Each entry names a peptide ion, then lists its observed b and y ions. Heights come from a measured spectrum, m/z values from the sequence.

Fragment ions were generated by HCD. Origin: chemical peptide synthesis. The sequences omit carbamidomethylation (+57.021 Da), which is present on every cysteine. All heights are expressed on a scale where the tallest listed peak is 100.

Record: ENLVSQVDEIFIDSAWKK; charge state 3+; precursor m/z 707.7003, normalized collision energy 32
147.113 / 44 y_1
244.093 / 55 b_2
357.177 / 29 b_3
619.356 / 14 y_5
671.336 / 10 b_6
725.882 / 21 y_12 2+
734.383 / 32 y_6
833.428 / 100 y_14 2+
847.467 / 23 y_7
882.962 / 41 y_15 2+
994.536 / 56 y_8
1107.620 / 16 y_9
1351.689 / 19 y_11
1450.758 / 15 y_12

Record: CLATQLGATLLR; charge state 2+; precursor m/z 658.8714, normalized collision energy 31
175.119 / 11 y_1
274.122 / 57 b_2
288.203 / 4 y_2
345.159 / 50 b_3
401.287 / 4 y_3
436.272 / 1 y_8 2+
446.207 / 9 b_4
502.335 / 9 y_4
573.372 / 9 y_5
574.265 / 5 b_5
630.393 / 83 y_6
687.349 / 3 b_6
743.477 / 53 y_7
871.536 / 43 y_8
972.584 / 71 y_9
1043.621 / 100 y_10
1156.705 / 3 y_11

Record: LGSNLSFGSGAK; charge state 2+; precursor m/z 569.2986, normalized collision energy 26
147.113 / 23 y_1
171.113 / 43 b_2
258.145 / 9 b_3
275.171 / 7 y_3
327.166 / 15 y_7 2+
372.188 / 12 b_4
419.225 / 17 y_5
484.246 / 21 y_10 2+
485.272 / 21 b_5
512.757 / 6 y_11 2+
566.293 / 38 y_6
572.304 / 8 b_6
653.325 / 100 y_7
766.409 / 34 y_8
880.452 / 27 y_9
967.484 / 21 y_10
1024.506 / 29 y_11

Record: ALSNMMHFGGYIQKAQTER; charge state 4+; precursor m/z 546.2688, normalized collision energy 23
175.119 / 2 y_1
185.128 / 10 b_2
272.160 / 1 b_3
430.733 / 1 y_7 2+
487.275 / 1 y_8 2+
533.268 / 1 y_4
555.944 / 3 y_14 3+
599.624 / 3 y_15 3+
604.305 / 1 y_5
625.828 / 2 y_11 2+
637.638 / 6 y_16 3+
666.649 / 100 y_17 3+
699.362 / 3 y_12 2+
704.344 / 7 y_18 3+
767.892 / 2 y_13 2+
833.412 / 2 y_14 2+

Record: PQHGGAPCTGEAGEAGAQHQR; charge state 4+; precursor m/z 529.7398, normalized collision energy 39
175.119 / 15 y_1
182.092 / 1 b_3 2+
210.603 / 2 b_4 2+
220.622 / 3 y_3 2+
226.119 / 11 b_2
239.114 / 8 b_5 2+
274.632 / 10 b_6 2+
303.178 / 27 y_2
320.170 / 6 y_5 2+
323.159 / 33 b_7 2+
348.680 / 16 y_6 2+
363.178 / 8 b_3
384.199 / 27 y_7 2+
403.174 / 6 b_8 2+
420.199 / 3 b_4
440.236 / 29 y_3
448.720 / 5 y_8 2+
453.698 / 2 b_9 2+
477.220 / 39 b_5
477.231 / 39 y_9 2+
482.209 / 3 b_10 2+
512.750 / 30 y_10 2+
523.567 / 4 y_15 3+
546.730 / 2 b_11 2+
548.258 / 100 b_6
568.295 / 27 y_4
577.271 / 6 y_11 2+
605.782 / 16 y_12 2+
639.332 / 15 y_5
645.310 / 5 b_7
656.305 / 10 y_13 2+
696.354 / 62 y_6
736.321 / 4 y_14 2+
767.391 / 52 y_7
805.341 / 6 b_8
896.433 / 11 y_8
953.455 / 29 y_9
963.410 / 2 b_10
1024.492 / 15 y_10
1153.534 / 1 y_11
1210.556 / 2 y_12